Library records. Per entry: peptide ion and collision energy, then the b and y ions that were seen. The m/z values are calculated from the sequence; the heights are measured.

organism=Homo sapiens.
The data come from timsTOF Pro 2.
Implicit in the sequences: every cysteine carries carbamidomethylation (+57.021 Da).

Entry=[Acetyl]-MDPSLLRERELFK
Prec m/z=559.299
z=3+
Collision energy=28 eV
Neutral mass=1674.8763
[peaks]
289.085 32 <b2>
635.316 36 <b10++>
645.880 42 <y10++>
691.858 44 <b11++>
692.409 18 <y5>
694.406 57 <y11++>
751.920 100 <y12++>
765.393 50 <b12++>
821.452 66 <y6>
984.482 33 <b8>

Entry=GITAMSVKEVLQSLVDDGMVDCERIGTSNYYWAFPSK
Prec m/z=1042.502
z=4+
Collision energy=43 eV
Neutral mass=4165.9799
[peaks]
234.145 48 <y2>
272.160 87 <b3>
331.198 22 <y3>
478.266 41 <y4>
508.776 48 <b10++>
549.303 41 <y5>
629.347 56 <b12++>
672.863 59 <b13++>
729.405 100 <b14++>
735.382 49 <y6>
778.939 81 <b15++>
788.433 52 <b8>
917.476 66 <b9>
922.477 53 <b18++>
989.959 51 <y16++>
1016.544 21 <b10>
1037.532 63 <b20++>
1047.473 59 <y17++>
1097.007 39 <y18++>
1129.629 67 <b11>
1162.527 50 <y19++>
1191.038 45 <y20++>
1248.552 34 <y21++>
1257.687 49 <b12>
1306.065 85 <y22++>
1355.599 72 <y23++>
1402.685 36 <b26++>
1412.141 61 <y24++>
1455.657 47 <y25++>
1457.803 16 <b14>

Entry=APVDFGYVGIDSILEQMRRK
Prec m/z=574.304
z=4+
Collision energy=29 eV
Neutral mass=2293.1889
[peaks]
383.193 55 <b4>
537.316 46 <y8++>
587.282 30 <b6>
638.346 100 <y10++>
694.888 63 <y11++>
723.398 59 <y12++>
750.346 37 <b7>
882.975 42 <y15++>

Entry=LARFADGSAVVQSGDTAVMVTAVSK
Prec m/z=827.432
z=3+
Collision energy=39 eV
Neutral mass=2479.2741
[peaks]
333.213 40 <y3>
341.230 53 <b3>
404.250 50 <y4>
409.711 84 <b8++>
445.230 74 <b9++>
494.764 67 <b10++>
505.298 87 <y5>
544.298 71 <b11++>
604.366 60 <y6>
608.328 64 <b12++>
651.844 79 <b13++>
674.362 19 <b6>
680.354 80 <b14++>
697.353 89 <y14++>
735.407 74 <y7>
737.868 55 <b15++>
818.416 64 <b8>
823.910 46 <b17++>
831.940 15 <y17++>
834.475 67 <y8>
889.453 90 <b9>
903.967 58 <y19++>
905.512 49 <y9>
988.499 43 <b20++>
988.521 100 <b10>
1006.560 44 <y10>
1087.589 15 <b11>
1121.587 64 <y11>
1178.609 51 <y12>
1215.648 44 <b12>
1265.641 61 <y13>
1393.699 64 <y14>
1492.768 50 <y15>

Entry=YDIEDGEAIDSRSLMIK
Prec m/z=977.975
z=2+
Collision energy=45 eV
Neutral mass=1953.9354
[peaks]
260.197 80 <y2>
392.182 43 <b3>
521.224 69 <b4>
591.353 38 <y5>
636.251 77 <b5>
747.455 50 <y6>
822.315 37 <b7>
834.487 56 <y7>
893.352 53 <b8>
949.514 81 <y8>
1062.598 42 <y9>
1121.463 36 <b10>
1133.635 21 <y10>
1262.677 44 <y11>
1319.699 100 <y12>
1364.596 17 <b12>
1434.726 60 <y13>
1563.768 22 <y14>
1564.713 68 <b14>
1695.753 77 <b15>

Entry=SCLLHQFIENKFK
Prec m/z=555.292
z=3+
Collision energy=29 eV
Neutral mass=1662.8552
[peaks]
248.070 26 <b2>
361.154 32 <b3>
370.181 36 <b6++>
474.238 30 <b4>
527.290 42 <y8++>
536.319 42 <y4>
595.819 65 <y9++>
611.297 27 <b5>
652.362 46 <y10++>
665.362 10 <y5>
685.848 34 <b11++>
708.904 100 <y11++>
759.382 11 <b12++>
778.446 30 <y6>
788.919 35 <y12++>
886.424 29 <b7>
925.514 57 <y7>
1053.573 19 <y8>
1190.632 37 <y9>

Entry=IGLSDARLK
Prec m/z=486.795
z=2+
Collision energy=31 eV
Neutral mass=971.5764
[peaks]
260.197 13 <y2>
284.197 12 <b3>
416.298 10 <y3>
486.256 2 <b5>
487.335 41 <y4>
602.362 33 <y5>
689.394 40 <y6>
713.394 13 <b7>
802.478 17 <y7>
859.500 100 <y8>